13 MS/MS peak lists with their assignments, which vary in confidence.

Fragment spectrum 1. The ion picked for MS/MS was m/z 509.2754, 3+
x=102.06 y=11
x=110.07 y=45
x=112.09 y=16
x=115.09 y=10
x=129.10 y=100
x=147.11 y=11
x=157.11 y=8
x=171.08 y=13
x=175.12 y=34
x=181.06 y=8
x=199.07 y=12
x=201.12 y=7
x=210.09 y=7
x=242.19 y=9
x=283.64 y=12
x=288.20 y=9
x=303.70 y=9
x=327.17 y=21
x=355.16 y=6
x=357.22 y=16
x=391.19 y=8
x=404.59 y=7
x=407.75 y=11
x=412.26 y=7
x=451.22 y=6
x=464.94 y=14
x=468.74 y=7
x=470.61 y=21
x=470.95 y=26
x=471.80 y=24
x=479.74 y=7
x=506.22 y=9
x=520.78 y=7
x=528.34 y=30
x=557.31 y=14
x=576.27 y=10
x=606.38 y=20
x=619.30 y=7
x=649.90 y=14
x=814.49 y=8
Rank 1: ESGVLKSNKKS[Phospho]LR (85%); alternatively ESGVLKS[Phospho]NKKSLR (10%)
These differ only in where the modification sits.
Cleavages seen: 3 of 12; From protein: Non-structural maintenance of chromosomes element 1 homolog (NSMCE1, Q8WV22); Location: 250-262
What each peak is (first sequence): 175.12 (y1 +R) | 288.20 (y2 +L) | 520.78 (y8^2+) | 157.11 (y1-H2O) | 357.22 (y3-H3PO4) | 283.64 (y4-NH3^2+) | 814.49 (y7-H3PO4) | 407.75 (y7-H3PO4^2+) | 471.80 (y8-H3PO4^2+) | 528.34 (y9-H3PO4^2+) | 606.38 (y11-H3PO4^2+) | 649.90 (y12-H3PO4^2+) | 199.07 (b2-H2O) | 355.16 (b4-H2O) | 102.06 (a1) | 112.09 (imm R-NH3)

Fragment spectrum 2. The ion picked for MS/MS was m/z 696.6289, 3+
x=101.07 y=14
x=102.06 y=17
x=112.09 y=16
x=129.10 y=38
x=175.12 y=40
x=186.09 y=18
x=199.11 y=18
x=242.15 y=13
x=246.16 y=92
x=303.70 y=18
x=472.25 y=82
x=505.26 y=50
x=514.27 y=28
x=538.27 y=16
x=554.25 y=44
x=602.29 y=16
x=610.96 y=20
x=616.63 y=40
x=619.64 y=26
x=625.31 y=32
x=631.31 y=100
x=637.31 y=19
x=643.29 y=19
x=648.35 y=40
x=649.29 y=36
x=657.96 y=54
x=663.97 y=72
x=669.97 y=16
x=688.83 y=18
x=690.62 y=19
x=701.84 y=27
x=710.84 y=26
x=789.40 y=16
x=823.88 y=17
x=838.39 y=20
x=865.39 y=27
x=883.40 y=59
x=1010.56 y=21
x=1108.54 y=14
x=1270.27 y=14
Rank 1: no peptide assigned

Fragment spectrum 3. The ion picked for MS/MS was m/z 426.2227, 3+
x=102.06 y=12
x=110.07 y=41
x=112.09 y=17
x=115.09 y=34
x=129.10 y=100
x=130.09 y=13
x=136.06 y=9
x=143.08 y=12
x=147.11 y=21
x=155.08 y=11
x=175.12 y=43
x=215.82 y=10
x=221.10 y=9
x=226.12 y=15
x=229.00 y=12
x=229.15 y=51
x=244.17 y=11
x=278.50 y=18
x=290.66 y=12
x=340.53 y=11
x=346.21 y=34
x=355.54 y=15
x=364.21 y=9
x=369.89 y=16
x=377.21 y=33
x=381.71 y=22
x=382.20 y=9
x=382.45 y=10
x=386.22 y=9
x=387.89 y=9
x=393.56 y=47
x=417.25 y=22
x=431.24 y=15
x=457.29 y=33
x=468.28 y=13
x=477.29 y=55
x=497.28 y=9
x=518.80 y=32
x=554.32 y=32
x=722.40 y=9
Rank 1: no reliable match

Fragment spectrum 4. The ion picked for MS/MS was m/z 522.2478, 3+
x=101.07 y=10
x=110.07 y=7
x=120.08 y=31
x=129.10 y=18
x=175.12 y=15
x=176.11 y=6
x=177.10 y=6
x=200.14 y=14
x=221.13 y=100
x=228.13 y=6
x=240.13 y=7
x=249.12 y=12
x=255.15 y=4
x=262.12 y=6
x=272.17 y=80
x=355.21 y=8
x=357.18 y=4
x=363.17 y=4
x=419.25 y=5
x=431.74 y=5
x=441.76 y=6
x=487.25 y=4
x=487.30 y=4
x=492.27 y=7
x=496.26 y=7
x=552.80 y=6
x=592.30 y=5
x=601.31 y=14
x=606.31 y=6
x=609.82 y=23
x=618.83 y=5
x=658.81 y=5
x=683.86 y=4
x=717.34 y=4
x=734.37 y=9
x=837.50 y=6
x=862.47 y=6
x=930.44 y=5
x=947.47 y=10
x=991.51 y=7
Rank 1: TFNLEKQNHT[Phospho]PR (99%)
Cleavages seen: 4 of 11; From protein: Non-POU domain-containing octamer-binding protein (NONO, Q15233); Location: 6-17
What each peak is: 175.12 (y1 +R) | 272.17 (y2 +P) | 658.81 (y10^2+) | 249.12 (b2 +TF) | 363.17 (b3 +N) | 255.15 (y2-NH3) | 355.21 (y3-H3PO4) | 492.27 (y4-H3PO4) | 606.31 (y5-H3PO4) | 734.37 (y6-H3PO4) | 862.47 (y7-H3PO4) | 431.74 (y7-H3PO4^2+) | 991.51 (y8-H3PO4) | 496.26 (y8-H3PO4^2+) | 552.80 (y9-H3PO4^2+) | 609.82 (y10-H3PO4^2+) | 221.13 (a2) | 200.14 (int NL-CO) | 228.13 (int NL) | 262.12 (int FN) | 357.18 (int NLE) | 101.07 (imm Q) | 110.07 (imm H) | 120.08 (imm F)

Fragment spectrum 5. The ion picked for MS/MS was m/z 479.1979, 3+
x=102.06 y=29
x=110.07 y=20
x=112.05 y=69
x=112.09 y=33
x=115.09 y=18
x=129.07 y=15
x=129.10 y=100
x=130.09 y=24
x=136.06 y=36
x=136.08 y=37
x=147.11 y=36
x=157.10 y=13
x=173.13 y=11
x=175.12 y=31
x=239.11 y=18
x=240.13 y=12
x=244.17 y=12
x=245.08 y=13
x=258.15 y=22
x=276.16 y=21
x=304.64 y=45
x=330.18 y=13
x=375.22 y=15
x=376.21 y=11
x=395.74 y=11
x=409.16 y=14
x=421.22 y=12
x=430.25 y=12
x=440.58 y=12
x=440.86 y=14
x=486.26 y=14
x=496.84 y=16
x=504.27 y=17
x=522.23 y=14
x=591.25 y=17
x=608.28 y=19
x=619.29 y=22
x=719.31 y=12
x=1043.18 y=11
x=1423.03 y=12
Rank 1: YRSDS[Phospho]QDEVEK (95%)
Cleavages seen: 6 of 10; From protein: Mitochondrial fission regulator 1 (MTFR1, Q15390); Location: 286-296
What each peak is: 147.11 (y1 +K) | 276.16 (y2 +E) | 375.22 (y3 +V) | 504.27 (y4 +E) | 619.29 (y5 +D) | 522.23 (b4) | 129.10 (y1-H2O) | 130.09 (y1-NH3) | 258.15 (y2-H2O) | 486.26 (y4-H2O) | 591.25 (b5-H3PO4) | 719.31 (b6-H3PO4) | 102.06 (imm E) | 112.09 (imm R-NH3) | 136.08 (imm Y)

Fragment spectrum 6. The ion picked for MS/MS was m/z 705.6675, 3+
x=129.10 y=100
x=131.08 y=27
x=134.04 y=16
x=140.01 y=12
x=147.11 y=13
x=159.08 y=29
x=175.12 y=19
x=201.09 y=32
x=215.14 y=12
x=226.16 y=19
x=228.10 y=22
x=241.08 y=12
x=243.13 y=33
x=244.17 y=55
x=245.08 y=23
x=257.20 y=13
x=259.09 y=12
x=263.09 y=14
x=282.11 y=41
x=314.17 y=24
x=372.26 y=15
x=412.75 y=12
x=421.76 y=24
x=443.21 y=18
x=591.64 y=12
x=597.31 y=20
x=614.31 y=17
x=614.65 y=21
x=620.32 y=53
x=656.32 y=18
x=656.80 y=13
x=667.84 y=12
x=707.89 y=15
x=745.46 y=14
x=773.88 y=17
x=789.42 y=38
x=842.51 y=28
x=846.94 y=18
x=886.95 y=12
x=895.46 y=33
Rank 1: SAS[Phospho]PDYNRTNSPSSAKKPK (95%)
Cleavages seen: 10 of 18; From protein: E3 ubiquitin-protein ligase TRIP12 (TRIP12, Q14669); Location: 75-93
What each peak is: 147.11 (y1 +K) | 244.17 (y2 +P) | 372.26 (y3 +K) | 745.46 (y7) | 842.51 (y8 +P) | 421.76 (y8^2+) | 707.89 (y13^2+) | 789.42 (y14^2+ +Y) | 846.94 (y15^2+ +D) | 895.46 (y16^2+ +P) | 597.31 (y16^3+) | 159.08 (b2 +SA) | 129.10 (y1-H2O) | 226.16 (y2-H2O) | 412.75 (y8-H2O^2+) | 886.95 (y16-NH3^2+) | 228.10 (b3-H3PO4) | 131.08 (a2)

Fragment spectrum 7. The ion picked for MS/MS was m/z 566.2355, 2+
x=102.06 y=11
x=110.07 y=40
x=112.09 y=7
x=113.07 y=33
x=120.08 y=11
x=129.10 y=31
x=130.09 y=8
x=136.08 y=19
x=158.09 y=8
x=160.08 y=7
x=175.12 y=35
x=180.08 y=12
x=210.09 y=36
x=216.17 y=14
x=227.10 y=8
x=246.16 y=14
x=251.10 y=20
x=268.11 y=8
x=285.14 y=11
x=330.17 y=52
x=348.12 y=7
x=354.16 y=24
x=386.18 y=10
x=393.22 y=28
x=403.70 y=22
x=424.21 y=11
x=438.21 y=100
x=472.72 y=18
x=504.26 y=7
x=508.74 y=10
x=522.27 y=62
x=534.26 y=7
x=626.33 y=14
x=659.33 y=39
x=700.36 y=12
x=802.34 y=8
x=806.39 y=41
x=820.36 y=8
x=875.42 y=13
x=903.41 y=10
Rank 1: ASS[Phospho]FHEFAR (95%)
Cleavages seen: 6 of 8; From protein: TBC1 domain family member 22B (TBC1D22B, Q9NU19); Location: 56-64
What each peak is: 175.12 (y1 +R) | 246.16 (y2 +A) | 393.22 (y3 +F) | 522.27 (y4 +E) | 659.33 (y5 +H) | 330.17 (y5^2+) | 806.39 (y6 +F) | 403.70 (y6^2+) | 158.09 (y1-NH3) | 504.26 (y4-H2O) | 875.42 (y7-H3PO4) | 438.21 (y7-H3PO4^2+) | 285.14 (int FH) | 102.06 (imm E) | 110.07 (imm H) | 112.09 (imm R-NH3) | 120.08 (imm F)

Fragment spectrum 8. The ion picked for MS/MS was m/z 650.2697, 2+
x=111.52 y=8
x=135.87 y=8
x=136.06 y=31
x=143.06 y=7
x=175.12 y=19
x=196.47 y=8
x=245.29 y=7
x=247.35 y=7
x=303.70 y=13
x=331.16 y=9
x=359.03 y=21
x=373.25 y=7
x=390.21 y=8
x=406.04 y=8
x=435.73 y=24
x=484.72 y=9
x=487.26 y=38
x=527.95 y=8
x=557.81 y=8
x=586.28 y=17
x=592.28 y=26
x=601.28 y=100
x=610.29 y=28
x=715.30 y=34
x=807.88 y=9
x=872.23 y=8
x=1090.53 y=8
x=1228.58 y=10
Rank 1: not identified

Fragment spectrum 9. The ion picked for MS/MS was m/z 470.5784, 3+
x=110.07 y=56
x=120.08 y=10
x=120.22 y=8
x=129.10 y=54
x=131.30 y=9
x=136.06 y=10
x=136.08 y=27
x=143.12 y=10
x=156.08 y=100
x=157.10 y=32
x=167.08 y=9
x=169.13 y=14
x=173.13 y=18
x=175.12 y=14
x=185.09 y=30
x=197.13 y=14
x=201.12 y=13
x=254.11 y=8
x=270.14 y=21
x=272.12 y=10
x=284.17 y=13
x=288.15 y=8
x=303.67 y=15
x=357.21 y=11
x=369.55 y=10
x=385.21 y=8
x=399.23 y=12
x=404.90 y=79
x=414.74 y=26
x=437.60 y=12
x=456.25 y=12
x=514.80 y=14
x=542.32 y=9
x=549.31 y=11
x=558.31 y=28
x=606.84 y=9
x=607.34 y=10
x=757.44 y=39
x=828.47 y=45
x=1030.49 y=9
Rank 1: VPSSLAYS[Phospho]LKKH (99%)
Cleavages seen: 3 of 11; From protein: Inner centromere protein (INCENP, Q9NQS7); Location: 907-918
What each peak is: 156.08 (y1 +H) | 197.13 (b2 +VP) | 284.17 (b3 +S) | 757.44 (y6-H3PO4) | 828.47 (y7-H3PO4) | 414.74 (y7-H3PO4^2+) | 558.31 (y10-H3PO4^2+) | 606.84 (y11-H3PO4^2+) | 514.80 (b10-H3PO4^2+) | 169.13 (a2) | 157.10 (int PS-CO) | 167.08 (int PS-H2O) | 173.13 (int SL-CO) | 185.09 (int PS) | 201.12 (int SL) | 254.11 (int PSS-H2O) | 270.14 (int SSL-H2O) | 272.12 (int PSS) | 288.15 (int SSL) | 385.21 (int PSSL) | 456.25 (int PSSLA) | 110.07 (imm H) | 136.08 (imm Y) | 607.34 (y11-H3PO4^2+ 13C)

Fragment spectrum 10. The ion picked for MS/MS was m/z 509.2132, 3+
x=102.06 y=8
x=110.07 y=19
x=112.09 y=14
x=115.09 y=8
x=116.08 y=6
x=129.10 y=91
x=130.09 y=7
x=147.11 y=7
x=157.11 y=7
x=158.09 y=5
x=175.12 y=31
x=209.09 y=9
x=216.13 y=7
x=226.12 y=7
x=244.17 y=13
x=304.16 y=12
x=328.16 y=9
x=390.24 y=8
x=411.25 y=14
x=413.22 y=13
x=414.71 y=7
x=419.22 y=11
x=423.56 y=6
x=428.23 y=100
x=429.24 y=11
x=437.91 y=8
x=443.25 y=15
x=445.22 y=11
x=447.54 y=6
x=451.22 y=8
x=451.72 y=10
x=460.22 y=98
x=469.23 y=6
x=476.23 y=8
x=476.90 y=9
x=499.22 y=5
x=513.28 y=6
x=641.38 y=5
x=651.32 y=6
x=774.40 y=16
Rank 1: no confident match

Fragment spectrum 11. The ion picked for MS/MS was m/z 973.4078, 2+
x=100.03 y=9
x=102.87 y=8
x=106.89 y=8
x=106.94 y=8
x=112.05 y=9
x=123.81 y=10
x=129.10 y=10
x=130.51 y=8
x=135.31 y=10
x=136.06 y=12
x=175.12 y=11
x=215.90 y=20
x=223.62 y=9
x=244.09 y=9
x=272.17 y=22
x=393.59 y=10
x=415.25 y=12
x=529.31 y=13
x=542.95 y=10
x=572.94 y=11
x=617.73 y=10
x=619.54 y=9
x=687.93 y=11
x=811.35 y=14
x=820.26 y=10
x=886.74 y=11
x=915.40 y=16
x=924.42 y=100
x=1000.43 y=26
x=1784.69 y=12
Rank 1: no peptide assigned

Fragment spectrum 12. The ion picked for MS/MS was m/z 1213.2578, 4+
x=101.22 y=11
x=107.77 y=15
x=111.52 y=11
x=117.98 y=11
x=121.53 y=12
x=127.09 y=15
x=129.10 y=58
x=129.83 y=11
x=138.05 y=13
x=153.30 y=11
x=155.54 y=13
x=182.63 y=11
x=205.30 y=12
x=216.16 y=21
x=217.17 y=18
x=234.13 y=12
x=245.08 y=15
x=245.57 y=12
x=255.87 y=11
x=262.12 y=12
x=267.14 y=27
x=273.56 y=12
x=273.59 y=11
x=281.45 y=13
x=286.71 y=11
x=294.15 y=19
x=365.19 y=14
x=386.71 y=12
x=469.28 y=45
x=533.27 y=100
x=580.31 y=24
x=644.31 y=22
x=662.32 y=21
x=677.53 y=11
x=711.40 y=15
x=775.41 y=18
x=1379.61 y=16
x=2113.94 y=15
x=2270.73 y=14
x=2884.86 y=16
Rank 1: no confident match

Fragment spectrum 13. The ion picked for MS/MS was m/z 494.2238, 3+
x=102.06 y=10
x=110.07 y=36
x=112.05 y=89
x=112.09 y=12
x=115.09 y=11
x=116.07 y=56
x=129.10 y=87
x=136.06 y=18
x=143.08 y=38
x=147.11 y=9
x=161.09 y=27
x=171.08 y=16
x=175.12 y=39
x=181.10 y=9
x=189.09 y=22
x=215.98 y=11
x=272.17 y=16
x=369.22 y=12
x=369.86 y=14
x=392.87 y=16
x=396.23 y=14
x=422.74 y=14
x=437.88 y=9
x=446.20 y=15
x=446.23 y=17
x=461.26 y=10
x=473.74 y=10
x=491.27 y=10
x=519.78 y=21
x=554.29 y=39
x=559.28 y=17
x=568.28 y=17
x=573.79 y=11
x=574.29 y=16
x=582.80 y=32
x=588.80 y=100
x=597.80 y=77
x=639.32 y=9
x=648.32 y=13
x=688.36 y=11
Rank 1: STSS[Phospho]GHREISSPR (95%)
Cleavages seen: 8 of 12; From protein: Zinc finger CCCH-type antiviral protein 1 (ZC3HAV1, Q7Z2W4); Location: 449-461
What each peak is: 175.12 (y1 +R) | 272.17 (y2 +P) | 446.23 (y4 +SS) | 688.36 (y6 +EI) | 422.74 (y7^2+ +R) | 491.27 (y8^2+ +H) | 519.78 (y9^2+ +G) | 189.09 (b2 +ST) | 554.29 (y10-H3PO4^2+) | 597.80 (y11-H3PO4^2+) | 648.32 (y12-H3PO4^2+) | 171.08 (b2-H2O) | 161.09 (a2) | 102.06 (imm E) | 110.07 (imm H) | 112.09 (imm R-NH3)

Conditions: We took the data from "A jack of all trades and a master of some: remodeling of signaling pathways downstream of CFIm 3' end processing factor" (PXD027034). Sample source (organism): Homo sapiens. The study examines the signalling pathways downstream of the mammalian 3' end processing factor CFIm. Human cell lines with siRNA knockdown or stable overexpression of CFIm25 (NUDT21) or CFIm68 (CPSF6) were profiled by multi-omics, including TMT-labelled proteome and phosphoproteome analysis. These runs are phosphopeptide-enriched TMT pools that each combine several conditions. Note that the instrument was Q Exactive HF.